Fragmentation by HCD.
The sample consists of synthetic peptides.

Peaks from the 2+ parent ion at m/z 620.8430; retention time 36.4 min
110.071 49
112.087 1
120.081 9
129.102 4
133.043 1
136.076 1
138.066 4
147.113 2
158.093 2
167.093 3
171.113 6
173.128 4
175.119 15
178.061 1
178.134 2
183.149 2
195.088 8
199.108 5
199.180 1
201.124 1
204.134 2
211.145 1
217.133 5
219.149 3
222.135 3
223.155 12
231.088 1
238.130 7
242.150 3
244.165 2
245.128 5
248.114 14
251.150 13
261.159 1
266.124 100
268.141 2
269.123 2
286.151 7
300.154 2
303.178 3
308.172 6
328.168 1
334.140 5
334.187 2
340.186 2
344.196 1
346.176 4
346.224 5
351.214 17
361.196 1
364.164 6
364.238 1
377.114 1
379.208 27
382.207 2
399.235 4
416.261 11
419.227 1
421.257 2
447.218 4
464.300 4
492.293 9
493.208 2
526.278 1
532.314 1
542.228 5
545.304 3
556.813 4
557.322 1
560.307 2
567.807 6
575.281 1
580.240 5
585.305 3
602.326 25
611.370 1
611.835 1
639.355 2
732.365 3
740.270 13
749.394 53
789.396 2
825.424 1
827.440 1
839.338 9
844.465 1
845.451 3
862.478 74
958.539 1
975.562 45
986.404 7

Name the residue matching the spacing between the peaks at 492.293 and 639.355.
For a gap of 147.062, the match is phenylalanine (F), with residue mass 147.068.

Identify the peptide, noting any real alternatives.
AGHLLFGELQR
Chance of being right: 0.99

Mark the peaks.
immonium H	110.071
immonium R-NH3	112.087
immonium F	120.081
y1-NH3	158.093
int(GH-CO)	167.093
y1	175.119
int(GH)	195.088
int(HL-CO)	223.155
a3	238.130
int(LQ)	242.150
b3-H2O	248.114
int(HL)	251.150
int(LF)	261.159
b3	266.124
y2-NH3	286.151
int(GEL)	300.154
y2	303.178
int(GHL)	308.172
int(FGE)	334.140
a4	351.214
b4-H2O	361.196
b4	379.208
y3-NH3	399.235
y3	416.261
int(GHLL)	421.257
a5	464.300
b5	492.293
y4	545.304
y9 2+	556.813
y5-NH3	585.305
y5	602.326
a6	611.370
precursor-H2O 2+	611.835
b6	639.355
y6-NH3	732.365
y6	749.394
b8	825.424
y7-H2O	844.465
y7-NH3	845.451
y7	862.478
y8-NH3	958.539
y8	975.562

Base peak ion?
At m/z 266.124 the ion is b3, which denotes the first 3 residues (AGH), charge 1+.

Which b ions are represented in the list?
b3, b4, b5, b6 and b8.

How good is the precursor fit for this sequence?
By calculation the m/z is 620.8435, which means an error of -0.8 ppm.

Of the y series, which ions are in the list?
y1, y2, y3, y4, y5, y6, y7, y8 and y9.